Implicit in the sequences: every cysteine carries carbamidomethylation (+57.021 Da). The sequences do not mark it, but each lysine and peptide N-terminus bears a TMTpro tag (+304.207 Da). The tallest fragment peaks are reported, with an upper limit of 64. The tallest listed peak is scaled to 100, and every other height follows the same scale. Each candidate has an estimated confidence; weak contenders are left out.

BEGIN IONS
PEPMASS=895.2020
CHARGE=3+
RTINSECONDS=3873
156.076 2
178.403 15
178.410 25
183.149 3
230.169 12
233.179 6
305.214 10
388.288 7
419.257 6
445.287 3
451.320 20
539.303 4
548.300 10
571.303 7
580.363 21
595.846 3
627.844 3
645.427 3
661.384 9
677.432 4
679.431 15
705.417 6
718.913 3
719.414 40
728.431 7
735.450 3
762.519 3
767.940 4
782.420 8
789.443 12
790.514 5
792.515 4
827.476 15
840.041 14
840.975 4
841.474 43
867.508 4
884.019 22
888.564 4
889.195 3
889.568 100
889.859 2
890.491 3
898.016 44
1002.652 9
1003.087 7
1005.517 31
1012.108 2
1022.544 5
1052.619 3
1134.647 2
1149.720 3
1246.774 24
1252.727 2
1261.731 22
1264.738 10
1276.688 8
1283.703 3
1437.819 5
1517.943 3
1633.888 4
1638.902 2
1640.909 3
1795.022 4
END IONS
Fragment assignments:
ion	m/z
y1 +K	451.32
y2 +E	580.36
y3 +V	679.43
y4 +L	792.52
y5 +P	889.57
y5^2+	445.29
y6 +I	1002.65
y7 +F	1149.72
y8 +P	1246.77
y9^2+ +K	840.04
y12^2+ +QTD	1012.11
b1 +N	419.26
b2 +E	548.30
b3 +L	661.38
b4 +Q	789.44
b5 +T	890.49
b6 +D	1005.52
b7 +K	1437.82
b7^2+	719.41
b8^2+ +P	767.94
b9^2+ +F	841.47
b10 +I	1795.02
b10^2+	898.02
b12^2+ +PL	1003.09
b13^2+ +V	1052.62
parent-H2O^3+	889.20
internal KPF	677.43
internal KPFI	790.51
cleaved tag	305.21
Peptide call: NELQTDKPFIPLVEK, probability 99%
Mods: only the fixed ones
Elemental formula: C105[13C]21H206N22[15N]6O34
Share of listed intensity explained: 66%
Backbone bonds with an ion: 14 of 14
Order not fixed by the main ion series: none

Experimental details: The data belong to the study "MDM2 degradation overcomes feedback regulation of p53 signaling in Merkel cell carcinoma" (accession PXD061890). Sample from Homo sapiens. Digestion was done with trypsin. MS2 spectra: HCD, acquired on Orbitrap Fusion Lumos.